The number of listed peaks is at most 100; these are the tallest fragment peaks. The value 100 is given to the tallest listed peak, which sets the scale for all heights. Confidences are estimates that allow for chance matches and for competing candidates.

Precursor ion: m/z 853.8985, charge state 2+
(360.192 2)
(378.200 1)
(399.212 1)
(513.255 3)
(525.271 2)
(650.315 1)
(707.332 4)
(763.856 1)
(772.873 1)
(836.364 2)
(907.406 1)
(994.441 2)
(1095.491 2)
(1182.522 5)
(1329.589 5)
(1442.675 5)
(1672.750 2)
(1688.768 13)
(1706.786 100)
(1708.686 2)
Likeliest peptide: YTLFSTSAEGHNHSR
Match confidence: 99%
PTMs: none
Calculated monoisotopic mass: 1705.7808 Da
Precursor mass error: +0.9 ppm
Intensity explained: 88%
From protein: Gem-associated protein 5 (Gemin5, Q8BX17)
Precursor neutral mass: 1705.782 Da
Marked peaks:
399.212	y3
513.255	y4
650.315	y5
707.332	y6
836.364	y7
907.406	y8
994.441	y9
1095.491	y10
1182.522	y11
1329.589	y12
1442.675	y13
378.200	b3
525.271	b4
763.856	y14-NH3²⁺
360.192	b3-H2O
1706.786	precursor

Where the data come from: The specimen is from Mus musculus. Conditions of this sample: treatment: proximity-dependent biotinylation of Lima1 interactors; extract: anti-biotin antibody enrichment of biotinylated peptides. The sample was digested using trypsin. The experiment used timsTOF Pro as its mass spectrometer. Fragment m/z values are singly charged equivalents where a charge could be assigned, and as recorded otherwise.